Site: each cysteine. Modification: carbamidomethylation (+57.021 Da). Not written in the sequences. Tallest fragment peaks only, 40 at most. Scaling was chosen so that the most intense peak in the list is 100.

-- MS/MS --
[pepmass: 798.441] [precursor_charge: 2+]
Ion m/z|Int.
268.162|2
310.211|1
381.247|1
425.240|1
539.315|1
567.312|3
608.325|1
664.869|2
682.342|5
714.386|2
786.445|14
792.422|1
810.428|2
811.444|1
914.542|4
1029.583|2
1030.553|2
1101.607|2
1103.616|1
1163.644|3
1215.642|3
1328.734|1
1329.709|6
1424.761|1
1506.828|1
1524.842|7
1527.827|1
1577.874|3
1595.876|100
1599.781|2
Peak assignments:
m/z 786.445: y_7
m/z 914.542: y_8
m/z 1029.583: y_9
m/z 1215.642: y_11
m/z 608.325: y_11^2
m/z 1328.734: y_12
m/z 664.869: y_12^2
m/z 714.386: y_13^2
m/z 1524.842: y_14
m/z 268.162: b_3
m/z 381.247: b_4
m/z 567.312: b_6
m/z 682.342: b_7
m/z 810.428: b_8
m/z 1506.828: y_14-H2O
m/z 792.422: b_8-H2O
m/z 539.315: a_6
m/z 1595.876: prec
m/z 310.211: internal PVI
m/z 425.240: internal PVID
Putative peptide: APVIDADKPVSSQLR
Confidence in the match: 0.99
Elemental formula: C69H118N20O23
Bonds covered: 7 of 14
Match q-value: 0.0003
Source protein: Cytoplasmic dynein 1 heavy chain 1 (Dync1h1, Q9JHU4)
Order taken from the database: D5-A6, P9-R15

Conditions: The sample analysed here came from Mus musculus. Recorded for this sample: material: sperm from caudal epididymis; time: 8 weeks old; multiplexed genotypes: Tmem232 knockout and wild type. Protease for the digest: trypsin. Which instrument? timsTOF Pro. Fragments with a clear isotope pattern were recalculated as singly charged ions.